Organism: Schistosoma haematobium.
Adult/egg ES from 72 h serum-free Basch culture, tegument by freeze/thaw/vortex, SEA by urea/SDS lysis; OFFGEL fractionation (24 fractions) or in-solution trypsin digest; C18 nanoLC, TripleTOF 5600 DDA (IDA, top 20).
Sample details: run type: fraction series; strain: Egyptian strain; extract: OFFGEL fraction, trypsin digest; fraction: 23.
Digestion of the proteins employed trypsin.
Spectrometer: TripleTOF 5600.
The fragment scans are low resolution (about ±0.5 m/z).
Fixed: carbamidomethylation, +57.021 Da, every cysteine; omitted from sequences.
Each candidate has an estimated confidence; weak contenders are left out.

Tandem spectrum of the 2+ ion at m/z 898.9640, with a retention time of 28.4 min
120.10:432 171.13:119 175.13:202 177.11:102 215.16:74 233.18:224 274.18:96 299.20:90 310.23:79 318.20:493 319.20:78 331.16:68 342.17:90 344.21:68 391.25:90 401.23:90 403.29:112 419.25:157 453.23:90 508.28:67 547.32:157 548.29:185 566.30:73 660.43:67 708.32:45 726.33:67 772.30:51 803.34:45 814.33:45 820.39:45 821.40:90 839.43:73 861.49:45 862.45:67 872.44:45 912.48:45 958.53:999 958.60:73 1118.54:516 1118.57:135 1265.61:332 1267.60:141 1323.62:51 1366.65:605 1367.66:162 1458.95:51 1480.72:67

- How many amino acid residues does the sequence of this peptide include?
  Residues: 16.

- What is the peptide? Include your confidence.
  LGFITFCPSNLGTTLR (confidence 99%)

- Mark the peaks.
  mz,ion
958.53,y9
1366.65,y12
1118.54,y10
318.20,b3
120.10,imm(F)
1265.61,y11
175.13,y1
1367.66,y12 isotope
547.32,y5
171.13,b2
403.29,a4
821.40,b7-H2O
839.43,b7
660.43,y6
861.49,y8